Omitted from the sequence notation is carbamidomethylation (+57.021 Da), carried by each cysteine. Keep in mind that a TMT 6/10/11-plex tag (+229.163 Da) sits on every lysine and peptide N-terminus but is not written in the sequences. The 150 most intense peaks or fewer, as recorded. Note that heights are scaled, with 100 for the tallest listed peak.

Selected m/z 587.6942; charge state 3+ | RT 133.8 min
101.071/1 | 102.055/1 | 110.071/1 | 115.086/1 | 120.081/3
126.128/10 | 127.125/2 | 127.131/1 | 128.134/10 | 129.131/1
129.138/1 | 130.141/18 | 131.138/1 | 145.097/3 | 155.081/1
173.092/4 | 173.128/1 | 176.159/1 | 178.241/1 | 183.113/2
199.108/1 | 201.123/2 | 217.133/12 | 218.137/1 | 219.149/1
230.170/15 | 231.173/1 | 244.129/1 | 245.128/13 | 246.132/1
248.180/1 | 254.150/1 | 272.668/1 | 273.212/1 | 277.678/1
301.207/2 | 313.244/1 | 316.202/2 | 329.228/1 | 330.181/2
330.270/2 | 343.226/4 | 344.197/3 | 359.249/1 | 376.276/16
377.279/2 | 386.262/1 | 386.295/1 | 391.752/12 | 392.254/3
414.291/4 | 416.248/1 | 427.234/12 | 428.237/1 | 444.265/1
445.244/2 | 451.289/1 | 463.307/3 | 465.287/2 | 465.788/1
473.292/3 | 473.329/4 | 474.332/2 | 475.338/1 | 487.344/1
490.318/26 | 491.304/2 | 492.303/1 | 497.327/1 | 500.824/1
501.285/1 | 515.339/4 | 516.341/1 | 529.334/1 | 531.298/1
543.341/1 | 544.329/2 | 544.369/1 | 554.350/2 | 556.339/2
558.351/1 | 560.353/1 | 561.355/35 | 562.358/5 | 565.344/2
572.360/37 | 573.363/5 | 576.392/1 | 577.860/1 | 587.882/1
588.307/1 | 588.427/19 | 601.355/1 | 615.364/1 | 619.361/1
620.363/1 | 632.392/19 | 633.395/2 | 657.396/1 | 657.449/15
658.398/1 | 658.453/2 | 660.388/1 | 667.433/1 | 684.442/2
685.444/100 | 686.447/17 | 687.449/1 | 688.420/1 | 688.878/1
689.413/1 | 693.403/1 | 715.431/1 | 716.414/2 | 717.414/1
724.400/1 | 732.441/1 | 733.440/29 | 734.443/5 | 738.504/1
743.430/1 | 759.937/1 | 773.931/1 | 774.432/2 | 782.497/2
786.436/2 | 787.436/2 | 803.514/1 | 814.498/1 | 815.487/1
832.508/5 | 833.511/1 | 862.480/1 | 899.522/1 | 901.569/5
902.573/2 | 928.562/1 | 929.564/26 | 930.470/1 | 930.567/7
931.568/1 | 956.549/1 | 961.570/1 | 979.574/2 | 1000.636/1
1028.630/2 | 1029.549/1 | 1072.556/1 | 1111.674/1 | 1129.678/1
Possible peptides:
1. ALTGLPFVTAANK: secure
Modified residues: only the fixed ones
Chemical formula: C76[13C]8H139N17[15N]2O21
Monoisotopic mass: 1760.0602 Da
Backbone bonds with an ion: 12 of 12
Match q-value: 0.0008
Protein: Fumarate hydratase, mitochondrial (FH, A0ABI7WHS5)
Location: 321-333
Species: Felis catus
Cleavage: one end was not made by the enzyme
Annotated peaks: {"376.276": "y1+", "490.318": "y2+", "561.355": "y3+", "632.392": "y4+", "733.440": "y5+", "832.508": "y6+", "979.574": "y7+", "416.248": "y10+++", "301.207": "b1+", "414.291": "b2+", "515.339": "b3+", "572.360": "b4+", "685.444": "b5+", "782.497": "b6+", "929.564": "b7+", "1028.630": "b8+", "1129.678": "b9+", "359.249": "y1-NH3+", "473.292": "y2-NH3+", "543.341": "y3-H2O+", "544.329": "y3-NH3+", "272.668": "y3-NH3++", "615.364": "y4-NH3+", "715.431": "y5-H2O+", "716.414": "y5-NH3+", "814.498": "y6-H2O+", "815.487": "y6-NH3+", "961.570": "y7-H2O+", "497.327": "b3-H2O+", "554.350": "b4-H2O+", "667.433": "b5-H2O+", "1111.674": "b9-H2O+", "273.212": "a1+", "386.295": "a2+", "487.344": "a3+", "544.369": "a4+", "657.449": "a5+", "901.569": "a7+", "1000.636": "a8+", "145.097": "TA-CO internal", "155.081": "TA-H2O internal", "173.092": "TA internal", "173.128": "VT-CO internal", "183.113": "VT-H2O internal", "201.123": "VT internal", "217.133": "PF-CO internal", "244.129": "TAA internal", "245.128": "PF internal", "344.197": "PFV internal", "445.244": "PFVT internal", "120.081": "F immonium", "230.170": "intact tag", "126.128": "reporter", "127.125": "reporter", "127.131": "reporter", "128.134": "reporter", "129.131": "reporter", "129.138": "reporter", "130.141": "reporter", "131.138": "reporter", "218.137": "PF-CO internal isotope", "231.173": "intact tag isotope", "246.132": "PF internal isotope", "377.279": "y1+ isotope", "516.341": "b3+ isotope", "562.358": "y3+ isotope", "573.363": "b4+ isotope", "633.395": "y4+ isotope", "658.453": "a5+ isotope", "686.447": "b5+ isotope", "687.449": "b5+ 2nd isotope", "717.414": "y5-NH3+ isotope", "734.443": "y5+ isotope", "833.511": "y6+ isotope", "902.573": "a7+ isotope", "930.567": "b7+ isotope", "931.568": "b7+ 2nd isotope"}

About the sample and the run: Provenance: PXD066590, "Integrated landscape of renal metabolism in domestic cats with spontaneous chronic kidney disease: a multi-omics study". The sample derives from Felis catus. Sample details: material: kidney medulla. Proteins were proteolysed with trypsin. Note that the instrument was Orbitrap Fusion Lumos.